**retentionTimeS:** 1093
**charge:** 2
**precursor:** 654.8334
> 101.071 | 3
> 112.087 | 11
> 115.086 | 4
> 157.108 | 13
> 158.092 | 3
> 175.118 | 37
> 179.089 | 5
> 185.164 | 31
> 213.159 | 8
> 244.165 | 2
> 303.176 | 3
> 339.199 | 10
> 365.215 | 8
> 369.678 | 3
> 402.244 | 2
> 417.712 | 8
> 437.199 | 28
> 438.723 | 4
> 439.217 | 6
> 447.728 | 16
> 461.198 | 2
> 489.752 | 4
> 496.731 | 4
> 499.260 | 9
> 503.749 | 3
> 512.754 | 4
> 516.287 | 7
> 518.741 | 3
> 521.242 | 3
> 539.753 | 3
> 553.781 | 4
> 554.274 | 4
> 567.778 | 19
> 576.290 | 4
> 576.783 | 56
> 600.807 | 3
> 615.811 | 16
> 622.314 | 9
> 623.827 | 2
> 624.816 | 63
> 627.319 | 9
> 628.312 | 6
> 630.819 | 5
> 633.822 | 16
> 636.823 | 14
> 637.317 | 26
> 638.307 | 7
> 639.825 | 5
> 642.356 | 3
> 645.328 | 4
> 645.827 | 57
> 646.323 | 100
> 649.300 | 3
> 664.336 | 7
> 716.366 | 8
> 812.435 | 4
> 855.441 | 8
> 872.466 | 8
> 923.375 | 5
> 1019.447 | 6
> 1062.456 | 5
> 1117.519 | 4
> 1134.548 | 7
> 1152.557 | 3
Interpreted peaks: 175.118 -> y1 | 303.176 -> y2 | 402.244 -> y3 | 516.287 -> y4 | 645.328 -> y5 | 872.466 -> y7 | 213.159 -> b2 | 437.199 -> b4 | 664.336 -> b6 | 503.749 -> b9^2+ | 1134.548 -> b10 | 567.778 -> b10^2+ | 157.108 -> y1-H2O | 158.092 -> y1-NH3 | 499.260 -> y4-NH3 | 627.319 -> y5-H2O | 855.441 -> y7-NH3 | 496.731 -> y8-NH3^2+ | 539.753 -> y9-H2O^2+ | 1117.519 -> b10-NH3 | 185.164 -> a2 | 645.827 -> parent-H2O^2+ | 646.323 -> parent-NH3^2+ | 101.071 -> imm(Q) | 112.087 -> imm(R-NH3)
Best hit: VISDARENVQR, carrying a sodium ion in place of a proton (+21.982 Da) at an undetermined site
Estimated probability: 90%

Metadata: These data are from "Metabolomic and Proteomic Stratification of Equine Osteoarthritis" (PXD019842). Biological source: Equus caballus. Sample details: material: synovial fluid; extract: ProteoMiner depleted. Peptides were generated by digestion with trypsin. Instrument of acquisition: Q Exactive.